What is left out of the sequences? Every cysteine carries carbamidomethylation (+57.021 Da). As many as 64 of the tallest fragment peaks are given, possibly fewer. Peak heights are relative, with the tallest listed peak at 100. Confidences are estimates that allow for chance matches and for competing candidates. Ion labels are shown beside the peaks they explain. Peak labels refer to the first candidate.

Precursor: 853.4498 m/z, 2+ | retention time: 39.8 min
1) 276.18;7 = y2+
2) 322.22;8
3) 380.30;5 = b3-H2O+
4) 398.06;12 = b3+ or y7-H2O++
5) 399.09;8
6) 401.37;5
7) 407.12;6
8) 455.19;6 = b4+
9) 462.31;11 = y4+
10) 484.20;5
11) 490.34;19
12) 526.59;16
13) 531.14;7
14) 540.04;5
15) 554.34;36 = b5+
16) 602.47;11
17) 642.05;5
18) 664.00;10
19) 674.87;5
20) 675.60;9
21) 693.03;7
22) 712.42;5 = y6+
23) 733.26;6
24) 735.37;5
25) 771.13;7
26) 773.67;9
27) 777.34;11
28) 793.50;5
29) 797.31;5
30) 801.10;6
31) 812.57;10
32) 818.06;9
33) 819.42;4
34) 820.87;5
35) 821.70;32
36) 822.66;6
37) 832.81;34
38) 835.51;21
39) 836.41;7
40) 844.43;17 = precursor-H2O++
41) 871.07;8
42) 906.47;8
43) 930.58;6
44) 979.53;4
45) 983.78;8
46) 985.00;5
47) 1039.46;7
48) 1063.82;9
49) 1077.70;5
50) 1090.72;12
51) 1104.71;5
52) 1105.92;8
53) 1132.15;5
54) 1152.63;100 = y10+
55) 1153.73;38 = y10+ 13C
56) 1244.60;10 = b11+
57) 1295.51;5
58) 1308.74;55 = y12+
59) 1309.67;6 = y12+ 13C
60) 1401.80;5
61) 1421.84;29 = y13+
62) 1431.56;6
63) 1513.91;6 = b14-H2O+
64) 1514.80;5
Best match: M[+15.9949]HIGVPLETHIGETR, secure
Theoretical neutral mass: 1704.8617 Da
Intensity explained: 45%
Residues the ladder does not order: M1-H2, P6-T9, H10-I11, G12-E13, T14-R15

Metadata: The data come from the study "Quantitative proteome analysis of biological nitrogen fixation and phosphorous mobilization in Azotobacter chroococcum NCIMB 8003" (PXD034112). Conditions of this sample: organism: Azotobacter chroococcum; strain: NCIMB 8003; material: cells. The protease used was trypsin. Instrument used: Orbitrap Fusion. Fragmentation used: CID. Fragment tolerance: 0.5 m/z.